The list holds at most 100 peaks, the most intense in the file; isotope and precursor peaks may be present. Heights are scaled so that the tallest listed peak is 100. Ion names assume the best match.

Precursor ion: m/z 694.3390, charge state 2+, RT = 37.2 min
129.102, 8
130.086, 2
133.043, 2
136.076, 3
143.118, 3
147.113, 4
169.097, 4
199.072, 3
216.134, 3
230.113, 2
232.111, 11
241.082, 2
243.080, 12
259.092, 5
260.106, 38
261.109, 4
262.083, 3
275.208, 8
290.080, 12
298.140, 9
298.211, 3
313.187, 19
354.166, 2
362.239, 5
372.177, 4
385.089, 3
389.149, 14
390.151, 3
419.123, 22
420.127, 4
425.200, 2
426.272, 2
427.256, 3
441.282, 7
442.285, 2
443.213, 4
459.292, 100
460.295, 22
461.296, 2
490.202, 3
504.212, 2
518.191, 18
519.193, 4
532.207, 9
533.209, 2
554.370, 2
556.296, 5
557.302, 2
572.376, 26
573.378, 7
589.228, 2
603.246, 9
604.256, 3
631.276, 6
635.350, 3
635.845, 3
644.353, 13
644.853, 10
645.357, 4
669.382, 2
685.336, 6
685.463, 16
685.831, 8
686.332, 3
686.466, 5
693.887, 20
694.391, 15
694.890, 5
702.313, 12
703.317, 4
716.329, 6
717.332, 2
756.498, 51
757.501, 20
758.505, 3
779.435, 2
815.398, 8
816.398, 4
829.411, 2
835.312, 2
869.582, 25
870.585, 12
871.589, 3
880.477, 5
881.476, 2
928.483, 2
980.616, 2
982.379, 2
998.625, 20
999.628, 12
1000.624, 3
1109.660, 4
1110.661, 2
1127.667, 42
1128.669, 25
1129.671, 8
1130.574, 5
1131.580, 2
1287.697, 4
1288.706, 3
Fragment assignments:
y1 +K 147.113
y2 +K 275.208
y6 779.435
y7 +T 880.477
y9 +SY 1130.574
y1-H2O 129.102
y1-NH3 130.086
b2-NH3 241.082
b7-H2O 835.312
b8-H2O 982.379
a2 230.113
precursor-H2O(2+) 685.336
precursor-NH3(2+) 685.831
imm(Y) 136.076
precursor-NH3(2+) 13C 686.332
y7 13C 881.476
y9 13C 1131.580
Suggested sequence: QESYTEDFIKK
P(correct): 90%
Close rivals: -
Calculated monoisotopic mass: 1386.6667 Da; Intensity explained: 8%; Protein match: Small ribosomal subunit protein uS9m (Mrps9, Q9D7N3); Species: Mus musculus; Neutral mass: 1386.663 Da; Order taken from the database: Q1-E2, S3-Y4, E6-I9
Probable co-eluting peptide: VC(cam)EEIAIIPSKK, 2+, precursor 693.89. Ions: b2 260.106, y3 362.239, b3 389.149, y4 459.292, b4 518.191, y5 572.376, b5 631.276, y6 685.463, b6 702.313, y7 756.498, b7 815.398, y8 869.582, b8 928.483, y9 998.625, y10 1127.667, y11 1287.697

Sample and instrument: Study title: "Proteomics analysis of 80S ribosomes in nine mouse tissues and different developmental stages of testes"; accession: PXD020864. Sample from Mus musculus. Experimental condition: material: kidney; time: adult; extract: 80S ribosome (monosome) proteins. The digestion used trypsin. Fragment spectra were generated by HCD and measured on Orbitrap Fusion Lumos.